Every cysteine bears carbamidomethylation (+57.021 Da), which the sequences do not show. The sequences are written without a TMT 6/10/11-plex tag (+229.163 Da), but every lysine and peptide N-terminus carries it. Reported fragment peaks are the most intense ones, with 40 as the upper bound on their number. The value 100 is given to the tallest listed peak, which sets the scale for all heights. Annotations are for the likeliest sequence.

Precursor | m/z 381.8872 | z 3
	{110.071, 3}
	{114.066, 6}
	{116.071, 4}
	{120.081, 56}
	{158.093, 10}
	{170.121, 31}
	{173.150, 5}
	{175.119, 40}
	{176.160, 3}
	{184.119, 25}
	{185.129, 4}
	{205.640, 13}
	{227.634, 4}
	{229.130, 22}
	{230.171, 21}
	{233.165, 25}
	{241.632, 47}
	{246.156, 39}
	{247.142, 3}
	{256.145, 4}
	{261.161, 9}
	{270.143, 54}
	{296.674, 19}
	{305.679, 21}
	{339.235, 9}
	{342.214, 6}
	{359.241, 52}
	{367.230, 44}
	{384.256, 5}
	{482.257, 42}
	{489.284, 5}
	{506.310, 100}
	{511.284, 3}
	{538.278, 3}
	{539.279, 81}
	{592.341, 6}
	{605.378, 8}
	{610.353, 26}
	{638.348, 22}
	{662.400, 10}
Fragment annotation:
| m/z | ion |
|---|---|
| 175.119 | y1 |
| 246.156 | y2 |
| 359.241 | y3 |
| 506.310 | y4 |
| 605.378 | y5 |
| 662.400 | y6 |
| 367.230 | b1 |
| 184.119 | b1^2 |
| 482.257 | b2 |
| 241.632 | b2^2 |
| 539.279 | b3 |
| 270.143 | b3^2 |
| 638.348 | b4 |
| 158.093 | y1-NH3 |
| 229.130 | y2-NH3 |
| 342.214 | y3-NH3 |
| 489.284 | y4-NH3 |
| 339.235 | a1 |
| 511.284 | a3 |
| 610.353 | a4 |
| 185.129 | internal IA |
| 233.165 | internal FI-CO |
| 261.161 | internal FI |
| 110.071 | imm(H) |
| 120.081 | imm(F) |
| 230.171 | intact tag |
Best match: HDGVFIAR (prob. 0.99)
PTMs: only the fixed ones; Molecular formula: C49[13C]4H83N14[15N]O13; Calculated mass: 1142.6399 Da; Precursor error: -0.1 ppm; Share of listed intensity explained: 86%; Cleavages seen: 7 of 7; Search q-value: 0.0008; Observed mass: 1142.640 Da

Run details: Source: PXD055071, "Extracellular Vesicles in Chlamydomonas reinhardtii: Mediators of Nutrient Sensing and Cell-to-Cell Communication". Sampled organism(s): Chlamydomonas reinhardtii. Conditions of this sample: material: extracellular vesicles from culture medium. Digestion enzyme: trypsin. Mass spectrometer: Orbitrap Fusion. Fragmentation method: HCD.